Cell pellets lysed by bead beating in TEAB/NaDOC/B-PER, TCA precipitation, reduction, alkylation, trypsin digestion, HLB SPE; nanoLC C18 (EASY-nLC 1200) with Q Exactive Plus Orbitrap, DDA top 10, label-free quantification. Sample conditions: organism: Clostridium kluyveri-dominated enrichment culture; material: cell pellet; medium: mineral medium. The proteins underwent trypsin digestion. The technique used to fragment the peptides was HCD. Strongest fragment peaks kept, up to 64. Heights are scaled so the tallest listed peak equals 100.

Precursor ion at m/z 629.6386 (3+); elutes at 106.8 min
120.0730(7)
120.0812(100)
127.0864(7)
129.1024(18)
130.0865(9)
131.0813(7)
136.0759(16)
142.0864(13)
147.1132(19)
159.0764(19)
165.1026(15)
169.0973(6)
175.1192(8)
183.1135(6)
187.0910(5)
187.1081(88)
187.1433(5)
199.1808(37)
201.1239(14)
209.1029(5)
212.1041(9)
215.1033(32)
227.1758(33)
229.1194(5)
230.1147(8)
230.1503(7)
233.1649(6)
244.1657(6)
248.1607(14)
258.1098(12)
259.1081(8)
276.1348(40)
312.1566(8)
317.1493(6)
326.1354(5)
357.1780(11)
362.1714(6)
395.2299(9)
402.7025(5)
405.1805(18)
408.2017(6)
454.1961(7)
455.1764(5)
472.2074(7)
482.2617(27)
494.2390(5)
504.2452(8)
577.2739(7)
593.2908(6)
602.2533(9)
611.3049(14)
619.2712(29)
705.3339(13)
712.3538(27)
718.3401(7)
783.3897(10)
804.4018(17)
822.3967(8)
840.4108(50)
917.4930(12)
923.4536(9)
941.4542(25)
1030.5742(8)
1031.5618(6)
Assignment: DVFQEVDITGATESFTK, 99%
Formula: C83H127N19O31
Theoretical neutral mass: 1885.8945 Da
Precursor error: -0.3 ppm
Observed mass: 1885.894 Da
Labelled peaks: 120.0812 (imm(F)); 129.1024 (y1-H2O); 130.0865 (y1-NH3); 131.0813 (internal-TG-CO); 147.1132 (y1); 159.0764 (internal-TG); 187.1081 (a2); 201.1239 (internal-EV-CO); 212.1041 (internal-TGA-H2O); 215.1033 (b2); 229.1194 (internal-EV); 230.1147 (internal-TGA); 230.1503 (y2-H2O); 248.1607 (y2); 258.1098 (internal-QE); 276.1348 (internal-FQ); 357.1780 (internal-QEV); 362.1714 (b3); 395.2299 (y3); 405.1805 (internal-FQE); 472.2074 (internal-QEVD); 482.2617 (y4); 504.2452 (internal-VFQE); 593.2908 (y5-H2O); 611.3049 (y5); 619.2712 (b5); 712.3538 (y6); 718.3401 (b6); 783.3897 (y7); 822.3967 (y8-H2O); 840.4108 (y8); 923.4536 (y9-H2O); 941.4542 (y9)